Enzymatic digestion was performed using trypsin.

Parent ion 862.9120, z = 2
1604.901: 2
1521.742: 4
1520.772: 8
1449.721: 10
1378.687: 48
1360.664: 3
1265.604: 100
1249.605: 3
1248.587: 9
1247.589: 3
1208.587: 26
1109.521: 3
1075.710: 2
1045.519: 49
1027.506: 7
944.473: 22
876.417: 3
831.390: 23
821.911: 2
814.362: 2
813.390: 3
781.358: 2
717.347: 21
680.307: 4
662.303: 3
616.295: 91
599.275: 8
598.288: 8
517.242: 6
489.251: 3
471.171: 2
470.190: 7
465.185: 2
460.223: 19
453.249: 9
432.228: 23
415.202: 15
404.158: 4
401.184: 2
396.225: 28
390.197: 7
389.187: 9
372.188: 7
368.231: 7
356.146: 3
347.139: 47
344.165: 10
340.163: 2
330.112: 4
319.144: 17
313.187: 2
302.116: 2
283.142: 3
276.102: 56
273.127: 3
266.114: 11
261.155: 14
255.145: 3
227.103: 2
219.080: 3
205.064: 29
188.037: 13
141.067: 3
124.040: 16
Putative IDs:
1. GM[+15.9949]AALGYTLNTPEENK (confidence 0.99)
PTMs: oxidation on M2; Calculated mass: 1723.8087 Da; Precursor error: +0.4 ppm; Explained intensity: 86%; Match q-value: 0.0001; Protein: ATP-dependent zinc metalloprotease FtsH (ftsH, P71408); Location: 460-475; Observed mass: 1723.809 Da; Stretches of unproven order: G1-M2, P12-E13, N15-K16
Annotation: 261.155 -> y2; 390.197 -> y3; 616.295 -> y5; 717.347 -> y6; 831.390 -> y7; 944.473 -> y8; 1045.519 -> y9; 1208.587 -> y10; 1265.604 -> y11; 1378.687 -> y12; 1449.721 -> y13; 1520.772 -> y14; 205.064 -> b2; 276.102 -> b3; 347.139 -> b4; 460.223 -> b5; 517.242 -> b6; 680.307 -> b7; 781.358 -> b8; 1109.521 -> b11; 372.188 -> y3-H2O; 598.288 -> y5-H2O; 599.275 -> y5-NH3; 814.362 -> y7-NH3; 1027.506 -> y9-H2O; 1247.589 -> y11-H2O; 1248.587 -> y11-NH3; 1360.664 -> y12-H2O; 141.067 -> b2-CH4SO; 283.142 -> b4-CH4SO; 396.225 -> b5-CH4SO; 453.249 -> b6-CH4SO; 662.303 -> b7-H2O; 876.417 -> b9-H2O; 319.144 -> a4; 432.228 -> a5; 489.251 -> a6; 219.080 -> int. M[+15.9949]A; 227.103 -> int. PE; 313.187 -> int. AALG; 356.146 -> int. PEE; 470.190 -> int. PEEN